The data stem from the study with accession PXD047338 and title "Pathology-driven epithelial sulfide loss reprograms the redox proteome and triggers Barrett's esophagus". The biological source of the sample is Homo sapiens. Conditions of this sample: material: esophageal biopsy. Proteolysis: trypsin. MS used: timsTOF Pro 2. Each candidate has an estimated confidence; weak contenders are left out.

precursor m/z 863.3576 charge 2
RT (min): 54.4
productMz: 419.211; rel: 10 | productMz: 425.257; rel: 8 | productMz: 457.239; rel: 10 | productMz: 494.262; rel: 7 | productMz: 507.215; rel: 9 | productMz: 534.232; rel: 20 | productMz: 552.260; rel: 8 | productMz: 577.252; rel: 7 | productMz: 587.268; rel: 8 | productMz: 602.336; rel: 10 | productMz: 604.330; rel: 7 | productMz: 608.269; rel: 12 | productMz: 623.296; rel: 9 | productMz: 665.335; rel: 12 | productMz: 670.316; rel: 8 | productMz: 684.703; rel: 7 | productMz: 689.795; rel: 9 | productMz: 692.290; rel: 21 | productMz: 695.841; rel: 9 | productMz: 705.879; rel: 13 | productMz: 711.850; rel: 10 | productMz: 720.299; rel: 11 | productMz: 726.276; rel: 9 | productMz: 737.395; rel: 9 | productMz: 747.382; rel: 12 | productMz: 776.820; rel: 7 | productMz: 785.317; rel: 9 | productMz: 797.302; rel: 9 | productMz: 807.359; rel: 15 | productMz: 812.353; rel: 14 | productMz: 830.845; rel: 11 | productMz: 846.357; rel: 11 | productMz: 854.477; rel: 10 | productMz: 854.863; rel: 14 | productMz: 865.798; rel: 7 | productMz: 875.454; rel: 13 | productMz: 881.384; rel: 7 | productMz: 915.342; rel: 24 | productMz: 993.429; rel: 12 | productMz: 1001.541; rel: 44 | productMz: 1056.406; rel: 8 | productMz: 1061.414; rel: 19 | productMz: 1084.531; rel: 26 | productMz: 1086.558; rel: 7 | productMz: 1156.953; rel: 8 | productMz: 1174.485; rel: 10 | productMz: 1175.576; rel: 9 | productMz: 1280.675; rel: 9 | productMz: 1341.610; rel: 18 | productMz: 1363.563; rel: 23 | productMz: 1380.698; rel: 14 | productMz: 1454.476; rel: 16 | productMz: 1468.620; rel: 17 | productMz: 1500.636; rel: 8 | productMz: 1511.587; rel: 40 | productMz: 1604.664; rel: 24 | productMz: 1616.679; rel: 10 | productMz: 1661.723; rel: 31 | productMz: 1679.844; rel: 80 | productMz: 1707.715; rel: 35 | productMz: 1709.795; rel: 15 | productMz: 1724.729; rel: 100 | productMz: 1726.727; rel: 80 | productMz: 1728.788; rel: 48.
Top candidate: TLSSM[+31.9898]IM[+15.9949]EDTSGDYK [0.40]
Matched peaks:
b5-H2O 534.23
y6 670.32
y7 785.32
b7 812.35
p-NH3²⁺ 854.86
b9 1056.41
y9 1061.41
y10 1174.49
y13 1511.59